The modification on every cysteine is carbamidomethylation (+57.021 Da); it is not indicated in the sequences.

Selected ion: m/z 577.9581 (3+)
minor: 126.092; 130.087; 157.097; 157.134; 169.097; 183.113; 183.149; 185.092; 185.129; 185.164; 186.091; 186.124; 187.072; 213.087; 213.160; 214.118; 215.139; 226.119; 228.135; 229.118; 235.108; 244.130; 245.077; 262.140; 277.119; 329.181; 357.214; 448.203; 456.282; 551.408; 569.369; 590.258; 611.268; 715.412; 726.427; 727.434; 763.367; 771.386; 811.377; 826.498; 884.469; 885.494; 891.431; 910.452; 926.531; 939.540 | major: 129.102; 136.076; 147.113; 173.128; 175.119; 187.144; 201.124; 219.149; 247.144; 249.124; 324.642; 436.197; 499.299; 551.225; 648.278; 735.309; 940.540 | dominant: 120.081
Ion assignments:
- 175.119: y1
- 436.197: y3
- 551.225: y4
- 648.278: y5
- 324.642: y5++
- 735.309: y6
- 244.130: b2
- 357.214: b3
- 456.282: b4
- 569.369: b5
- 884.469: b8
- 226.119: b2-H2O
Call: DKIVLADEISPDTCR
Est. probability: 99%
Could also be: n/a
Modifications: only the fixed ones; Chemical formula: C72H122N20O27S; Mass error: +0.9 ppm; Cleavages seen: 10 of 14; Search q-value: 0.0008; Observed mass: 1730.852 Da; Order not fixed by the main ion series: D1-K2, A6-E8, T13-C14

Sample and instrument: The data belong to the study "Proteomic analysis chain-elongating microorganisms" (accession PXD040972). A chain-elongating enrichment culture dominated by Clostridium kluyveri was grown in batch bioreactors with ethanol as the only substrate (or with added acetate or butyrate) to test whether the catabolic stoichiometry shifts, for example to direct ethanol-to-hexanoate conversion. Whole-cell shotgun proteomics compared biomass from the inoculum with samples taken at the start of later metabolic phases of the ethanol-only batch, each injected in technical replicate. Experimental condition: organism: Clostridium kluyveri-dominated enrichment culture; material: cell pellet; medium: mineral medium. Protein digestion was performed with trypsin. Instrument: Q Exactive, HCD.